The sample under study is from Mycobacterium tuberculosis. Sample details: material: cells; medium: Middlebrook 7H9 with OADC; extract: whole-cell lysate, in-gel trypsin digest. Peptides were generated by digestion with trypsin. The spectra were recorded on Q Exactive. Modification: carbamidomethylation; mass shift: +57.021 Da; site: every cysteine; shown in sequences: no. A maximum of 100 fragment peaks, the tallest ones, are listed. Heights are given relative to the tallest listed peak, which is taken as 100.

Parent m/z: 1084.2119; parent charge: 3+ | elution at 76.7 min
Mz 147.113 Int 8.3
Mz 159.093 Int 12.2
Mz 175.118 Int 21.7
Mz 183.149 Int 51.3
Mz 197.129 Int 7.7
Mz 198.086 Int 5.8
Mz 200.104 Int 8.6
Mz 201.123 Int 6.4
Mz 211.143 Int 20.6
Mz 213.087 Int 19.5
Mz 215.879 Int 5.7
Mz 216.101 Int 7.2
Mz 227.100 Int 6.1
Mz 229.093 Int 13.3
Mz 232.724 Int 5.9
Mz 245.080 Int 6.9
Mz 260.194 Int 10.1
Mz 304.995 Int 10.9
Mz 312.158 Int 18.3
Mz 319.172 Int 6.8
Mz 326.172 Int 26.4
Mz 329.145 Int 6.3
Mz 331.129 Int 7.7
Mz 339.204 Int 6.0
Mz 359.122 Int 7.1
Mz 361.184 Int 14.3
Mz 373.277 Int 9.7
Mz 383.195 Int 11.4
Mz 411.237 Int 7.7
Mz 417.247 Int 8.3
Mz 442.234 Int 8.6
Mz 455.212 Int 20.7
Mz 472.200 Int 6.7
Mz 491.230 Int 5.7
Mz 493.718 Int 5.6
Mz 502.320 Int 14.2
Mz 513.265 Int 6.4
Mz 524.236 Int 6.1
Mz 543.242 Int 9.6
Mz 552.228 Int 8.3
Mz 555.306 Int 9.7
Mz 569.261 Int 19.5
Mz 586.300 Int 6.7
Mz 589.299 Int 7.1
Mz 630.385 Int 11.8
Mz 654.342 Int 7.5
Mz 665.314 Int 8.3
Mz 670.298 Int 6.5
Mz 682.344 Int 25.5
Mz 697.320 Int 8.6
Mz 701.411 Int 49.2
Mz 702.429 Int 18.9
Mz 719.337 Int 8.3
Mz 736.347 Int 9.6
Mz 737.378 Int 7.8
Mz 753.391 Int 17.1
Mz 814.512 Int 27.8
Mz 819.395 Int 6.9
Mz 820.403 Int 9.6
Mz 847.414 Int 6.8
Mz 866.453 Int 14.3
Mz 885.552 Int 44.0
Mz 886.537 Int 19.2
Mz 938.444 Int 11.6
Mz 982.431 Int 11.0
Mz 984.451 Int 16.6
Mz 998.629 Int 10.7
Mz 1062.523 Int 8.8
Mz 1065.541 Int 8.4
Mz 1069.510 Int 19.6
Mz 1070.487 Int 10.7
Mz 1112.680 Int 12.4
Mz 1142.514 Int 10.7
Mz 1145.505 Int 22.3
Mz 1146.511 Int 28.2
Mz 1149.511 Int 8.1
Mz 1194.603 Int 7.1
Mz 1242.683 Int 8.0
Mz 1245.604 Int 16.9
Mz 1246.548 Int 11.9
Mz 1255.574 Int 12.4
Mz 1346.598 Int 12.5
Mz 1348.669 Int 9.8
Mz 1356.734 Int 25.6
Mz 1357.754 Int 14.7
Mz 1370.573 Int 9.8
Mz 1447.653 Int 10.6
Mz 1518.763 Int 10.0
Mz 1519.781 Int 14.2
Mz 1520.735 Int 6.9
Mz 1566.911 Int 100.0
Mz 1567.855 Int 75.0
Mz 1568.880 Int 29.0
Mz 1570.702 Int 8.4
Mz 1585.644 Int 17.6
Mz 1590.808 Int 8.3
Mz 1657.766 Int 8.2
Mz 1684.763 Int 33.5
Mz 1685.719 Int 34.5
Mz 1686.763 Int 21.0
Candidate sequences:
* GGNPLFQSHMWDGSAVPIDENLAIAQELLK 0.99
Modified residues: none; Chemical formula: C145H224N38O45S; Error: +0.3 ppm; Matched intensity: 31%; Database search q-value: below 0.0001; Protein: Fructose-bisphosphate aldolase (fba, P9WQA3); Residues: 120-149; Species: Mycobacterium tuberculosis; Precursor neutral mass: 3249.614 Da
Labelled peaks: 147.11: y1, 260.19: y2, 373.28: y3, 502.32: y4, 630.39: y5, 701.41: y6, 814.51: y7, 885.55: y8, 998.63: y9, 1112.68: y10, 1356.73: y12, 229.09: b3, 586.30: b6, 938.44: b9, 1255.57: b11, 1370.57: b12, 1684.76: b16, 569.26: b6-NH3, 697.32: b7-NH3, 198.09: internal-GSA-H2O, 216.10: internal-GSA, 326.17: internal-PID, 329.15: internal-AQE, 359.12: internal-DEN, 442.23: internal-IAQE, 455.21: internal-PIDE, 682.34: internal-PIDENL, 159.09: W immonium